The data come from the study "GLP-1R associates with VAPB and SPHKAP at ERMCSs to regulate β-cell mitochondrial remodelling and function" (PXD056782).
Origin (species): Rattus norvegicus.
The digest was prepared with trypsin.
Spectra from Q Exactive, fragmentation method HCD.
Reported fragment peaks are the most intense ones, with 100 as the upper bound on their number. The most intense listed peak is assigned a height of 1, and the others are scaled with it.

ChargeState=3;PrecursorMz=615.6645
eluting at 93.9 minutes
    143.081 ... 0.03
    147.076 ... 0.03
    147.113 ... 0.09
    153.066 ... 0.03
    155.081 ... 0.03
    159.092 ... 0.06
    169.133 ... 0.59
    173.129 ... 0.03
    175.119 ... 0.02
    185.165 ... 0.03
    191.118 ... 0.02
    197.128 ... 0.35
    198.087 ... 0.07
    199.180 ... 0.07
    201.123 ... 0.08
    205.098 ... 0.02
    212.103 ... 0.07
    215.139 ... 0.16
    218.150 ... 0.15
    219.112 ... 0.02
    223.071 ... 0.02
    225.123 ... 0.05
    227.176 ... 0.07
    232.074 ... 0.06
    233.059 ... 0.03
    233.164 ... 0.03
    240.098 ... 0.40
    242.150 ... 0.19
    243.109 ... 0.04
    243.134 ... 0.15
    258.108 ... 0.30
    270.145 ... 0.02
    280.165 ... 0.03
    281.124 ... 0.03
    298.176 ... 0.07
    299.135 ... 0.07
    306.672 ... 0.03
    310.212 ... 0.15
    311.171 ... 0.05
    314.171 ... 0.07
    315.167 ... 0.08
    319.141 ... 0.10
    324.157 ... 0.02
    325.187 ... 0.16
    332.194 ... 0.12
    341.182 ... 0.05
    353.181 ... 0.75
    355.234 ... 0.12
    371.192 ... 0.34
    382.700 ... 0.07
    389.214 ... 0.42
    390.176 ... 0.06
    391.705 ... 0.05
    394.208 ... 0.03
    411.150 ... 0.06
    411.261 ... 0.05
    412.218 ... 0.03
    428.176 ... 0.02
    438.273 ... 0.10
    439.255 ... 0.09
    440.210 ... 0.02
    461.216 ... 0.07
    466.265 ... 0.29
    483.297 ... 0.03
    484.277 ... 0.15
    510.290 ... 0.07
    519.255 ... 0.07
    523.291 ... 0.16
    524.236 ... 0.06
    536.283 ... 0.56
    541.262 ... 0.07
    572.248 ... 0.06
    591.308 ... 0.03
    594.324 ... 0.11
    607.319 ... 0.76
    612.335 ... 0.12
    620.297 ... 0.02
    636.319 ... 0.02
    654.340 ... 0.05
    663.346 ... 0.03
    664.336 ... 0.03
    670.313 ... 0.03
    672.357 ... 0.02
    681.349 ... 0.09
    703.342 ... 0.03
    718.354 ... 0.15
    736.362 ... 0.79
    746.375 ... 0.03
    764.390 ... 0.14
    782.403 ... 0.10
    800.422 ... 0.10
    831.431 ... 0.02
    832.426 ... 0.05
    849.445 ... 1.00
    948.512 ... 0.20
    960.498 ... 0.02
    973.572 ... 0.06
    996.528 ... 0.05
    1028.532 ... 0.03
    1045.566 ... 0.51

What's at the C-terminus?
Lysine, written K.

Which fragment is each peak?
147.113: y1, 218.150: y2, 332.194: y3, 389.214: y4, 536.283: y5, 607.319: y6, 736.362: y7, 849.445: y8, 948.512: y9, 1045.566: y10, 523.291: y10 2+, 258.108: b2, 371.192: b3, 484.277: b4, 612.335: b5, 996.528: b9, 201.123: y2-NH3, 315.167: y3-NH3, 519.255: y5-NH3, 718.354: y7-H2O, 831.431: y8-H2O, 832.426: y8-NH3, 1028.532: y10-NH3, 240.098: b2-H2O, 353.181: b3-H2O, 466.265: b4-H2O, 594.324: b5-H2O, 782.403: b7-H2O, 169.133: int. PV-CO, 191.118: int. AF-CO, 197.128: int. PV, 199.180: int. LL-CO, 205.098: int. FG, 215.139: int. LE-CO, 219.112: int. AF, 225.123: int. LE-H2O, 227.176: int. LL, 242.150: int. QL, 243.109: int. GNA, 243.134: int. LE, 280.165: int. TPV-H2O, 298.176: int. TPV, 310.212: int. PVL, 314.171: int. LEA, 319.141: int. FGN, 355.234: int. QLL, 390.176: int. AFGN, 411.261: int. TPVL, 439.255: int. PVLE, 510.290: int. PVLEA

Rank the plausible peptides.
EQLLQSTPVLEAFGNAK
Est. probability: 0.99

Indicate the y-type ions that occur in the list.
y1, y2, y3, y4, y5, y6, y7, y8, y9 and y10.

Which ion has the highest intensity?
m/z 849.445 is due to y8, that is, the last 8 residues (LEAFGNAK), charge 1+.

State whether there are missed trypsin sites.
Zero missed sites.